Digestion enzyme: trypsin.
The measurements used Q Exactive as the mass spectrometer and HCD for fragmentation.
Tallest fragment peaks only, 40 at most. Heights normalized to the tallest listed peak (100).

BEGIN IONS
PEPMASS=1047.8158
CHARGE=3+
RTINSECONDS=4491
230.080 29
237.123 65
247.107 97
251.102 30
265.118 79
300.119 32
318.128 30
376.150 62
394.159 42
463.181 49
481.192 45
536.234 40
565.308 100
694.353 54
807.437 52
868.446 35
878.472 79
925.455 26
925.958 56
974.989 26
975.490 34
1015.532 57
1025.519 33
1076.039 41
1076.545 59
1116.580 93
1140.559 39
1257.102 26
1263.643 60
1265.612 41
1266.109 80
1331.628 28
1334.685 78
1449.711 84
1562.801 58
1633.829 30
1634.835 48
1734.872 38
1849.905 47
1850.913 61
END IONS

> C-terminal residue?
Arginine (R)

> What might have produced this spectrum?
YTESMSYETTVDTALDAFTHALEGYLGR
ID confidence: 0.99
Alternative assignments: -

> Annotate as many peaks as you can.
- 237.123: a2
- 247.107: b2-18
- 251.102: SY internal
- 265.118: b2
- 300.119: TES-18 internal
- 318.128: TES internal
- 376.150: b3-18
- 394.159: b3
- 463.181: b4-18
- 481.192: b4
- 565.308: y5
- 694.353: y6
- 807.437: y7
- 878.472: y8
- 925.455: y17^2
- 925.958: y17^2 iso1
- 974.989: y18^2
- 975.490: y18^2 iso1
- 1015.532: y9
- 1025.519: y19^2
- 1076.039: y20^2
- 1076.545: y20^2 iso1
- 1116.580: y10
- 1140.559: y21^2
- 1257.102: y23-17^2
- 1263.643: y11
- 1265.612: y23^2
- 1266.109: y23^2 iso1
- 1334.685: y12
- 1449.711: y13
- 1562.801: y14
- 1633.829: y15
- 1634.835: y15 iso1
- 1734.872: y16
- 1849.905: y17
- 1850.913: y17 iso1

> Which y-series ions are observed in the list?
y5, y6, y7, y8, y9, y10, y11, y12, y13, y14, y15, y16, y17, y18, y19, y20, y21 and y23.

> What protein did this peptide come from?
Iron-containing alcohol dehydrogenase (Cthe_2579, A3DIK0, Acetivibrio thermocellus), residues 177 to 204.

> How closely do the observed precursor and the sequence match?
Calc. m/z 1047.8168, error -0.9 ppm.